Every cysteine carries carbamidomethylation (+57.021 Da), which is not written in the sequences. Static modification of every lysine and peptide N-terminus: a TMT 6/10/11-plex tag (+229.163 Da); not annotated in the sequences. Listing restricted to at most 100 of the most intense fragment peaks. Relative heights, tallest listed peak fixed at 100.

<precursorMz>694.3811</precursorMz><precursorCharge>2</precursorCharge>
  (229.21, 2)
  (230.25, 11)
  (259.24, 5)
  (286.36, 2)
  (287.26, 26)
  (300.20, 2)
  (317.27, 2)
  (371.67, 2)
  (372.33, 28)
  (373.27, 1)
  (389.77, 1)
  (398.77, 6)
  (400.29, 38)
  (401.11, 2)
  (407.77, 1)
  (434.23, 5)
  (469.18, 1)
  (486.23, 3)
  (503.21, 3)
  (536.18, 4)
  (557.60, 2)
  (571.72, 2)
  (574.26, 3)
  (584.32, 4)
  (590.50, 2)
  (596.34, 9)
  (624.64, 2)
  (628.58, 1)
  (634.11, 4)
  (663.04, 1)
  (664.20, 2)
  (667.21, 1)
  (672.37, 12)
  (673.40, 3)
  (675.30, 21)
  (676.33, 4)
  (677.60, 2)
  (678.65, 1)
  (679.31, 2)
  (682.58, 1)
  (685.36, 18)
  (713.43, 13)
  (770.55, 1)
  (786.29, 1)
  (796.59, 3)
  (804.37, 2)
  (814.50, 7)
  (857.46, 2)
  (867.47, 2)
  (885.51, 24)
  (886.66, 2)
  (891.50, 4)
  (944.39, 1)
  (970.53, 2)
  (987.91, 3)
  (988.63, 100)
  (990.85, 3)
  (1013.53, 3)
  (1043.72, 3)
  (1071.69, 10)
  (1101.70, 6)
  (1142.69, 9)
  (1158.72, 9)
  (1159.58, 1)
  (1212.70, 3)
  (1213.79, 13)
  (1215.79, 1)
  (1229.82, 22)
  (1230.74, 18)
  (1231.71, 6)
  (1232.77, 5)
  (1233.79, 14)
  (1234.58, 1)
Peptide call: GLPSETAWAAR (prob. 99%)
PTMs: only the fixed ones | Measured neutral mass: 1386.748 Da
Peak assignments:
m/z 988.63: y9
m/z 400.29: b2
m/z 372.33: a2
m/z 287.26: b1
m/z 885.51: b7
m/z 675.30: y6
m/z 685.36: prec-H2O++
m/z 713.43: b5
m/z 1213.79: b10
m/z 1071.69: b8
m/z 1142.69: b9
m/z 814.50: b6
m/z 1101.70: y10
m/z 259.24: a1
m/z 891.50: y8
m/z 676.33: y6 isotope
m/z 584.32: b4
m/z 503.21: y4
m/z 574.26: y5
m/z 796.59: b6-H2O
m/z 1043.72: a8
m/z 401.11: b2 isotope
m/z 867.47: b7-H2O
m/z 886.66: b7 isotope
m/z 804.37: y7
m/z 300.20: y3-NH3
m/z 317.27: y3

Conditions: The origin of the sample is Paratrimastix pyriformis. Proteins were digested with trypsin. These are CID spectra acquired on Orbitrap Fusion. The fragment scans are low resolution (about ±0.5 m/z).